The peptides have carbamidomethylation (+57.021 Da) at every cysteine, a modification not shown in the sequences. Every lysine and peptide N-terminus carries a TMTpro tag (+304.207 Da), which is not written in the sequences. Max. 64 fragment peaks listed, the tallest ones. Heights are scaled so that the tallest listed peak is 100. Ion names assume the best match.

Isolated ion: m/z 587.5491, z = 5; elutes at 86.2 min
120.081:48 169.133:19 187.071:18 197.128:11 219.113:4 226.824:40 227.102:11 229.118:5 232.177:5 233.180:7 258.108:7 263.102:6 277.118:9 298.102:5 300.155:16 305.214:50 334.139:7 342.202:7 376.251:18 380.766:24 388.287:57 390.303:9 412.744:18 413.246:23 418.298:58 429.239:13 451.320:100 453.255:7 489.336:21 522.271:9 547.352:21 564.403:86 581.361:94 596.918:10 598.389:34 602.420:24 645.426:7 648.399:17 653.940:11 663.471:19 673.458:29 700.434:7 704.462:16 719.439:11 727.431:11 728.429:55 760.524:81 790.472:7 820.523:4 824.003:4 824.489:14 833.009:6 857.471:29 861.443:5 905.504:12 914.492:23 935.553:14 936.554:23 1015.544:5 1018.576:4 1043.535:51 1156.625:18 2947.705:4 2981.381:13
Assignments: y1 451.320 | y2 564.403 | y3 663.471 | y4 760.524 | y4^2 380.766 | y5^2 596.918 | y6^2 653.940 | y7^2 704.462 | y10^2 833.009 | b1 418.298 | b2 581.361 | b3 728.429 | b4 857.471 | b5 914.492 | b6 1043.535 | b7 1156.625 | y6-17^2 645.426 | y10-18^2 824.003 | a1 390.303 | a3 700.434 | a6 1015.544 | internal-PV-28 169.133 | internal-EG 187.071 | internal-PV 197.128 | internal-ID 229.118 | internal-DAA 258.108 | internal-FE 277.118 | internal-GEL 300.155 | internal-FEG 334.139 | internal-LID 342.202 | internal-NK 547.352 | internal-TNK 648.399 | internal-ATNK 719.439 | F immonium 120.081 | whole tag 305.214
Peptide: LYFEGELIDAATNKPVIK
How sure: 0.99
Modifications: only the fixed ones | Elemental formula: C118[13C]21H224N24[15N]6O37 | Monoisotopic mass: 2932.7095 Da | Precursor mass error: -0.1 ppm | Matched intensity: 69% | Bonds covered: 15 of 17

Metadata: The proteins were cleaved with trypsin. Measurements were performed with Orbitrap Fusion Lumos as the instrument.